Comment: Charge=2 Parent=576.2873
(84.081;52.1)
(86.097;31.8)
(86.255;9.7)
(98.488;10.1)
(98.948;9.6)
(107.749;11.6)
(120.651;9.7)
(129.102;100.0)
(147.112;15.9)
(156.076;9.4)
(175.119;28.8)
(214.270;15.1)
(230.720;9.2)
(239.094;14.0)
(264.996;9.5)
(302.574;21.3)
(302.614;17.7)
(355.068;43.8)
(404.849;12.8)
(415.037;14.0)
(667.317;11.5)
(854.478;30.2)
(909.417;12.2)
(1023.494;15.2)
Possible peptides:
  KNLETDFER | 99%
Modifications: none
Mass error: -1.6 ppm
Share of listed intensity explained: 29%
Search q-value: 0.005
Protein: Uncharacterized protein (ASPBRDRAFT_120581, A0A1L9URU5)
Residues whose order the peaks leave open: L3-E4, T5-E8
Ion assignments: 84.08 -> K-NH3 immonium, 86.10 -> L/I immonium, 175.12 -> y1, 667.32 -> y5, 909.42 -> y7, 1023.49 -> y8

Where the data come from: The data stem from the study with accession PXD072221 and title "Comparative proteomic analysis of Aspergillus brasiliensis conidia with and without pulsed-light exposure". The specimen is from Aspergillus brasiliensis CBS 101740. Recorded for this sample: strain: CBS 101740; material: conidia; treatment: untreated control; dose: 0 J/cm2. Enzyme: trypsin. Data acquired on Q Exactive HF.